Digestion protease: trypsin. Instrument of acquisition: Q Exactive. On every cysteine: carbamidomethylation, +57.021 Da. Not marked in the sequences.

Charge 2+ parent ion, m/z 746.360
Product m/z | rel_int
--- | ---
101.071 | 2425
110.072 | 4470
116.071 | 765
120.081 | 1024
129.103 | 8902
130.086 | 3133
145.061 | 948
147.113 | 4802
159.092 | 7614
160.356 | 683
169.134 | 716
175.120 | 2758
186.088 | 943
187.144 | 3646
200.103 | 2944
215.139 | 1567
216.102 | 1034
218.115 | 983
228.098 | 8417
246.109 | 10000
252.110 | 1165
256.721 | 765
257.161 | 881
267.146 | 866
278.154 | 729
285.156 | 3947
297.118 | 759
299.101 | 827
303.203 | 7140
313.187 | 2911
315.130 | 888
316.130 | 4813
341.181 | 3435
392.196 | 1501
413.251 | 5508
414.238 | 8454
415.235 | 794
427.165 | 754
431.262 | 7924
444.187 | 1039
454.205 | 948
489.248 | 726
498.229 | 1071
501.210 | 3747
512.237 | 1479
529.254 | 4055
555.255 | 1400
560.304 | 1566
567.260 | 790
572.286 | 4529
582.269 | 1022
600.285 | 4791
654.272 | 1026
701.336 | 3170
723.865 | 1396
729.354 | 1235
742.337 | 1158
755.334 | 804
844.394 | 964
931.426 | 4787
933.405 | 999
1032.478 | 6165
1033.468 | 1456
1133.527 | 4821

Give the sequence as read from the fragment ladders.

The precursor sits at m/z 746.360 with charge 2+, so the neutral mass is 1490.705 Da.

We read the y series from the C-terminus, starting from water plus a proton (19.018):
y1 147.113: +128.095 = K
y2 278.154: +131.041 = M
y3 392.196: +114.042 = N
y4 529.254: +137.058 = H
y5 600.285: +71.031 = A
y6 701.336: +101.051 = T
y7 844.394: +143.058 = E(+14.02)
y8 931.426: +87.032 = S
y9 1032.478: +101.052 = T
y10 1133.527: +101.049 = T
Intact peptide (MH+) less the final y ion: 358.19 = a gap that this step does not resolve

The b-ion series, read from the N-terminus, with a start of 1.007 (one proton):
b2 145.061: +144.054 = perhaps G + S (order unknown)
b3 246.109: +101.048 = T

Given the precursor mass, the b ion at 246.109 and the y ion at 1133.527 break bonds that are 113.08 apart: L/I

Reading, N- to C-terminus: <144.054>TLTTSE[Methyl]TAHNMK (unresolved stretches are given as masses). Any L could be I.

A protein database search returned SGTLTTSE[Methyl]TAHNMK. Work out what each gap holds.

144.054 = SG (calculated 144.053)
Calculated mass 1490.704 Da; observed 1490.705 Da.

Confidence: very likely
Interpreted peaks: 110.072 = imm. H | 129.103 = y1-H2O | 130.086 = y1-NH3 | 145.061 = b2 | 147.113 = y1 | 218.115 = a3 | 228.098 = b3-H2O | 246.109 = b3 | 278.154 = y2 | 341.181 = b4-H2O | 392.196 = y3 | 512.237 = y4-NH3 | 529.254 = y4 | 567.260 = y10²⁺ | 600.285 = y5 | 701.336 = y6 | 844.394 = y7 | 931.426 = y8 | 1032.478 = y9 | 1133.527 = y10